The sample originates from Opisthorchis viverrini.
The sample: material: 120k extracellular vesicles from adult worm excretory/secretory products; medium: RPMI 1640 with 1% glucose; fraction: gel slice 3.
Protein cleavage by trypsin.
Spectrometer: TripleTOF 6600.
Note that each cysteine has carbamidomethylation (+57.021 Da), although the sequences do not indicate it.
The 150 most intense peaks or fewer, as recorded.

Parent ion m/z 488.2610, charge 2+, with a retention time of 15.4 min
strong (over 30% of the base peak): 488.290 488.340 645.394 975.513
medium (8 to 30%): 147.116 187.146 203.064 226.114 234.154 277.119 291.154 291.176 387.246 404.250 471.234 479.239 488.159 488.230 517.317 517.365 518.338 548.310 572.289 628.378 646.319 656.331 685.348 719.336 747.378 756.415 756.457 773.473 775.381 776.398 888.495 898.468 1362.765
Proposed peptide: SDQQLLGSK
Posterior probability: 0.99
Could also be: none
Molecular formula: C40H70N12O16 | Theoretical neutral mass: 974.5033 Da | Error: +4.3 ppm | Bonds covered: 6 of 8
Assigned peaks: y1 = 147.116 | y4 = 404.250 | y6 = 645.394 | y8 = 888.495 | b2 = 203.064 | b6 = 685.348 | y6-NH3 = 628.378 | y7-NH3 = 756.415 | precursor = 975.513